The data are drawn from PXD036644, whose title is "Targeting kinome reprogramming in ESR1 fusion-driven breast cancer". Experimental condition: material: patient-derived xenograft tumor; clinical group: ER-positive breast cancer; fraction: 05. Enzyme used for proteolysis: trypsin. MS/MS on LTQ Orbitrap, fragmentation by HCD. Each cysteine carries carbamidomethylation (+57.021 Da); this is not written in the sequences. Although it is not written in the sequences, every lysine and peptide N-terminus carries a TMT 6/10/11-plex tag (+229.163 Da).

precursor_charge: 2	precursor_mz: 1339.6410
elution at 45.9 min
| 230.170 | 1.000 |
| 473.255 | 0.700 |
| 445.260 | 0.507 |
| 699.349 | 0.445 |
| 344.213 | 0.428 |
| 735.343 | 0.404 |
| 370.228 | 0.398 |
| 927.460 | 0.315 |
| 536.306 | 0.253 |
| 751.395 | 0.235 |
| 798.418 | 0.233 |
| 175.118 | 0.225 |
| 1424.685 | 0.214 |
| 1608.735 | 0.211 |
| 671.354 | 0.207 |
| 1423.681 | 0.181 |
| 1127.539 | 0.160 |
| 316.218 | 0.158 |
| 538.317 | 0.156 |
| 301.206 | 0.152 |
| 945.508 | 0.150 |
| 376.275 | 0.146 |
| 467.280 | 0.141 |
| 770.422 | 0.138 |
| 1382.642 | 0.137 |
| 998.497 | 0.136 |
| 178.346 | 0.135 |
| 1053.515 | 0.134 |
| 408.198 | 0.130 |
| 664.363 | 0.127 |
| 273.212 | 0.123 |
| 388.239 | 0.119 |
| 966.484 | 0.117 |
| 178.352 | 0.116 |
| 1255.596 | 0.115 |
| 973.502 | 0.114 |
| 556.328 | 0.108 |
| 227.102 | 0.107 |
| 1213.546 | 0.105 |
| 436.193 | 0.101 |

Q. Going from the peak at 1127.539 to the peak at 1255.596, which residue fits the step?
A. They sit 128.057 apart, and that matches glutamine (Q) (residue mass 128.059).

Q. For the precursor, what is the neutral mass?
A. Multiplying (m/z − 1.00728) by 2 gives a neutral mass of 2677.267 Da.

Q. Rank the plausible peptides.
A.
* NEPEVEAEQPLCSSQSQCK (99%)

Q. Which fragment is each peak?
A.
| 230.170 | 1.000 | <cleaved tag>
| 473.255 | 0.700 | <b2+>
| 445.260 | 0.507 | <a2+>
| 699.349 | 0.445 | <b4+>
| 344.213 | 0.428 | <b1+>
| 735.343 | 0.404 | <unassigned>
| 370.228 | 0.398 | <unassigned>
| 927.460 | 0.315 | <b6+>
| 536.306 | 0.253 | <y2+>
| 751.395 | 0.235 | <y4+>
| 798.418 | 0.233 | <b5+>
| 175.118 | 0.225 | <unassigned>
| 1424.685 | 0.214 | <y10+ M+1>
| 1608.735 | 0.211 | <b12-NH3+>
| 671.354 | 0.207 | <a4+>
| 1423.681 | 0.181 | <y10+>
| 1127.539 | 0.160 | <b8+>
| 316.218 | 0.158 | <a1+>
| 538.317 | 0.156 | <unassigned>
| 301.206 | 0.152 | <unassigned>
| 945.508 | 0.150 | <unassigned>
| 376.275 | 0.146 | <y1+>
| 467.280 | 0.141 | <unassigned>
| 770.422 | 0.138 | <a5+>
| 1382.642 | 0.137 | <unassigned>
| 998.497 | 0.136 | <b7+>
| 178.346 | 0.135 | <unassigned>
| 1053.515 | 0.134 | <y7+>
| 408.198 | 0.130 | <unassigned>
| 664.363 | 0.127 | <y3+>
| 273.212 | 0.123 | <unassigned>
| 388.239 | 0.119 | <unassigned>
| 966.484 | 0.117 | <y6+>
| 178.352 | 0.116 | <unassigned>
| 1255.596 | 0.115 | <b9+>
| 973.502 | 0.114 | <unassigned>
| 556.328 | 0.108 | <unassigned>
| 227.102 | 0.107 | <int(EP)>
| 1213.546 | 0.105 | <y8+>
| 436.193 | 0.101 | <unassigned>

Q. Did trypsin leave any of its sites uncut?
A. Missed cleavages: none.

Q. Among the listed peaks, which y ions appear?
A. y1, y2, y3, y4, y6, y7, y8 and y10.